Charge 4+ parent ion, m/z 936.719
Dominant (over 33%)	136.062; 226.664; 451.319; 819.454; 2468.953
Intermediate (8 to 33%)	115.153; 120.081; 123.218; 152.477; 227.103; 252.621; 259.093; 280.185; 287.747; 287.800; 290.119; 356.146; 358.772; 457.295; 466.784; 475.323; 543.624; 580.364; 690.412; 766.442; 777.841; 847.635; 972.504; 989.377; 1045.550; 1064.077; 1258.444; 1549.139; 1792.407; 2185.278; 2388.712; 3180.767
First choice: [TMTpro]-AVTNEPEEEELATLSEEEIAM[Oxidation]AVTAWEK[TMTpro] (fairly high, 90%)
Modified residues: a TMTpro tag on the N-terminus, oxidation on M21 and a TMTpro tag on K28 | Calculated monoisotopic mass: 3742.8632 Da | Bonds covered: 7 of 27 | Protein: Methionine--tRNA ligase, cytoplasmic (MARS1, P56192) | Position in protein: 215-242 | Organism: Homo sapiens | Neutral mass: 3742.847 Da | Residues the ladder does not order: A1-V2, T3-N4, P6-E7, E8-A25
Ion assignments: 290.119 is int AM[Oxidation]A | 356.146 is int EPE | 451.319 is y(1) | 475.323 is b(2) | 580.364 is y(2) | 690.412 is b(4) | 766.442 is y(3) | 819.454 is b(5) | 1045.550 is b(7)

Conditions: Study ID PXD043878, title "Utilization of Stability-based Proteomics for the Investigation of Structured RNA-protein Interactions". Species sampled: Homo sapiens. Sample conditions: strain: LNCaP; material: nuclear lysate. The peptides result from digestion with trypsin. MS2 spectra: HCD, acquired on Orbitrap Exploris 480.